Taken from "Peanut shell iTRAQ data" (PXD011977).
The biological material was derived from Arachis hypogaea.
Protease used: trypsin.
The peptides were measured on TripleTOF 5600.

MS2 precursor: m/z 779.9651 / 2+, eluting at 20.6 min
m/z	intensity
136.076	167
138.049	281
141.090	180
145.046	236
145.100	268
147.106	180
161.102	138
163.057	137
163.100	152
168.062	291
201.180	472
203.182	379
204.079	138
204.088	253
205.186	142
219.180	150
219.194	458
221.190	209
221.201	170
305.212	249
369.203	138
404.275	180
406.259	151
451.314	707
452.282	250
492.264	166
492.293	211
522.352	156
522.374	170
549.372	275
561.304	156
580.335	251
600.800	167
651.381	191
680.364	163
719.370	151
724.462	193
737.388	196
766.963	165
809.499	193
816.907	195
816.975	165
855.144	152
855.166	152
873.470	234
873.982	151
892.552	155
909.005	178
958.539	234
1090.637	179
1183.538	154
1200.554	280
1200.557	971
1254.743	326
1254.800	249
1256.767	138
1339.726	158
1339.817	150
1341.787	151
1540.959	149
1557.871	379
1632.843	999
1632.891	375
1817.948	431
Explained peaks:
305.212 → cleaved tag
451.314 → y1
452.282 → b1
580.335 → b2
651.381 → b3
809.499 → y5
1090.637 → b8-H2O
Best match: [+304.2054]-FQAVGLSTK[+304.2054] (0.90)
PTMs: an iTRAQ 8-plex tag on the N-terminus and an iTRAQ 8-plex tag on K9 | Elemental formula: C57[13C]14H119N17[15N]2O19 | Precursor error: -11.8 ppm | Bond coverage: 5 of 8 | Observed mass: 1557.916 Da | Order not fixed by the main ion series: G5-T8